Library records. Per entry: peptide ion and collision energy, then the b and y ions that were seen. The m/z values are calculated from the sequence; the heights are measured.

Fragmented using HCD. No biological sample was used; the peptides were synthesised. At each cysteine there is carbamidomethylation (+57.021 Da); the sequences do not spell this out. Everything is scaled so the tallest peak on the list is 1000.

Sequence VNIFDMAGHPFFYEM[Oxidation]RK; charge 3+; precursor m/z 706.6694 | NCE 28
147.113   31 <y1>
214.119   1000 <b2>
327.203   217 <b3>
450.249   41 <y3>
567.276   82 <y8++>
579.292   21 <y4>
589.298   10 <b5>
635.805   62 <y9++>
664.316   124 <y10++>
699.835   155 <y11++>
720.339   10 <b6>
742.355   41 <y5>
765.355   247 <y12++>
791.376   93 <b7>
822.869   598 <y13++>
889.424   41 <y6>
896.403   969 <y14++>
952.945   443 <y15++>
1009.966   113 <y16++>
1133.545   227 <y8>

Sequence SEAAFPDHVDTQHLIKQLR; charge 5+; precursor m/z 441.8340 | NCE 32
175.119   270 <y1>
217.082   770 <b2>
288.119   150 <b3>
288.203   110 <y2>
329.224   100 <y5++>
385.766   140 <y6++>
416.262   200 <y3>
454.295   270 <y7++>
496.620   670 <y12+++>
534.962   240 <y13+++>
544.357   710 <y4>
567.313   880 <y14+++>
568.849   280 <y9++>
616.336   160 <y15+++>
626.362   480 <y10++>
657.441   1000 <y5>
675.896   530 <y11++>
744.426   570 <y12++>
770.525   510 <y6>
801.939   220 <y13++>
850.466   160 <y14++>
907.584   230 <y7>
1251.717   130 <y10>

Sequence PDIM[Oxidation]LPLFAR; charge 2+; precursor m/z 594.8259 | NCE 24
175.119   40 <y1>
213.087   350 <b2>
246.156   30 <y2>
326.171   190 <b3>
473.206   230 <b4>
488.786   270 <y8++>
586.291   420 <b5>
603.361   1000 <y5>
716.445   380 <y6>
796.427   40 <b7>
863.481   390 <y7>
943.496   30 <b8>
976.565   250 <y8>
1091.592   150 <y9>

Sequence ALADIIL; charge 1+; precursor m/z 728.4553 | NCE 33
185.128   340 <b2>
245.186   70 <y2>
256.166   100 <b3>
371.193   1000 <b4>
484.277   430 <b5>
597.361   40 <b6>

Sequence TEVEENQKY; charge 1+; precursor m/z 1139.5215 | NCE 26
231.098   110 <b2>
310.176   150 <y2>
330.166   100 <b3>
438.235   170 <y3>
459.209   170 <b4>
552.278   580 <y4>
588.251   290 <b5>
681.320   430 <y5>
702.294   430 <b6>
810.363   360 <y6>
830.353   1000 <b7>
909.431   450 <y7>
958.448   620 <b8>

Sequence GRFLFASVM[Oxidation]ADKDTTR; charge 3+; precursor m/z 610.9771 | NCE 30
175.119   770 <y1>
214.130   110 <b2>
310.672   310 <y5++>
346.698   90 <b6++>
361.198   60 <b3>
368.185   180 <y6++>
377.214   560 <y3>
390.214   250 <b7++>
403.704   360 <y7++>
439.748   70 <b8++>
474.282   170 <b4>
477.221   550 <y8++>
492.241   630 <y4>
513.266   60 <b9++>
526.756   190 <y9++>
570.272   160 <y10++>
605.790   100 <y11++>
606.298   150 <b11++>
620.336   650 <y5>
621.351   470 <b5>
679.324   120 <y12++>
692.388   550 <b6>
727.858   190 <b13++>
735.363   570 <y6>
779.420   990 <b7>
806.400   1000 <y7>
809.401   120 <y14++>
878.488   630 <b8>
953.436   310 <y8>
1025.524   130 <b9>
1211.588   110 <b11>

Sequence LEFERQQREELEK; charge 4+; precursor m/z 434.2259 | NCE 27
147.113   60 <y1>
243.134   60 <b2>
389.239   10 <y3>
405.886   10 <y9+++>
448.900   30 <y10+++>
497.923   820 <y11+++>
540.937   1000 <y12+++>
608.326   10 <y9++>
608.807   40 <b9++>
673.328   190 <b10++>
729.870   20 <b11++>

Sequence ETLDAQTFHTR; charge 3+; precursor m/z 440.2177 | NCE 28
175.119   70 <y1>
207.116   30 <y3++>
231.098   40 <b2>
276.167   130 <y2>
280.651   30 <y4++>
331.174   90 <y5++>
395.204   220 <y6++>
413.226   240 <y3>
430.722   470 <y7++>
488.236   1000 <y8++>
544.778   280 <y9++>
560.294   260 <y4>
595.302   40 <y10++>
661.342   510 <y5>
789.400   120 <y6>
860.437   60 <y7>
975.464   60 <y8>

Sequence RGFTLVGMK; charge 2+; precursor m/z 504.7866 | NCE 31
147.113   625 <y1>
278.153   219 <y2>
335.175   469 <y3>
337.703   62 <b6++>
366.214   62 <b7++>
434.243   125 <y4>
462.246   94 <b4>
575.330   500 <b5>
674.398   438 <b6>
731.420   1000 <b7>
852.465   62 <y8>
862.460   531 <b8>

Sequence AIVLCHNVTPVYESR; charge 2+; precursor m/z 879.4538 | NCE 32
175.119   163 <y1>
185.128   802 <b2>
262.151   488 <y2>
284.197   1000 <b3>
391.194   105 <y3>
397.281   209 <b4>
554.257   174 <y4>
557.312   81 <b5>
601.302   430 <y10++>
653.325   47 <y5>
681.317   279 <y11++>
694.370   186 <b6>
737.859   244 <y12++>
750.378   942 <y6>
787.393   279 <y13++>
808.413   279 <b7>
843.935   35 <y14++>
851.426   732 <y7>
907.482   198 <b8>
950.494   558 <y8>
1008.530   105 <b9>
1064.537   977 <y9>
1201.596   732 <y10>
1204.651   47 <b11>
1361.627   582 <y11>
1367.714   23 <b12>
1474.711   244 <y12>
1496.757   35 <b13>
1573.779   58 <y13>

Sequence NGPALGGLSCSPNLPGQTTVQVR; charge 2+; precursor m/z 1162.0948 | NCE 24
175.119   110 <y1>
274.187   50 <y2>
340.162   50 <b4>
402.246   150 <y3>
453.246   80 <b5>
501.314   40 <y4>
510.267   40 <b6>
602.362   60 <y5>
680.373   80 <b8>
703.410   90 <y6>
767.405   40 <b9>
888.490   50 <y8>
927.435   40 <b10>
935.976   90 <y18++>
985.543   1000 <y9>
992.518   60 <y19++>
1014.467   140 <b11>
1076.563   290 <y21++>
1098.627   90 <y10>
1105.073   160 <y22++>
1309.722   330 <y12>
1338.647   320 <b14>
1396.754   140 <y13>
1556.785   120 <y14>
1620.780   30 <b17>
1643.817   230 <y15>
1756.901   30 <y16>
1813.922   50 <y17>
1870.944   170 <y18>
1921.944   60 <b20>

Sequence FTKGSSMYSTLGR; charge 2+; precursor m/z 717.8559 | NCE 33
175.119   70 <y1>
232.140   40 <y2>
249.123   70 <b2>
345.224   30 <y3>
377.218   30 <b3>
434.240   20 <b4>
446.272   30 <y4>
521.272   30 <b5>
533.304   90 <y5>
593.798   670 <y11++>
644.322   120 <y12++>
696.367   170 <y6>
827.408   110 <y7>
914.440   250 <y8>
1001.472   230 <y9>
1058.494   1000 <y10>
1186.589   220 <y11>
1287.636   20 <y12>

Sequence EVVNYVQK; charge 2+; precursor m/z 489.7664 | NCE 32
147.113   180 <y1>
229.118   260 <b2>
275.171   470 <y2>
328.187   30 <b3>
374.240   330 <y3>
537.303   490 <y4>
605.293   30 <b5>
651.346   1000 <y5>
750.414   870 <y6>

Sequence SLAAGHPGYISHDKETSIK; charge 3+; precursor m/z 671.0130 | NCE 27
147.113   71 <y1>
201.123   393 <b2>
272.160   250 <b3>
343.198   36 <b4>
479.254   36 <y8++>
537.278   143 <b6>
653.812   71 <b13++>
705.414   71 <y6>
737.880   643 <y13++>
806.410   143 <y14++>
820.441   36 <y7>
832.905   36 <b16++>
834.921   357 <y15++>
854.416   36 <b9>
870.439   393 <y16++>
905.958   1000 <y17++>
932.963   71 <b18++>
1044.532   36 <y9>
1474.754   36 <y13>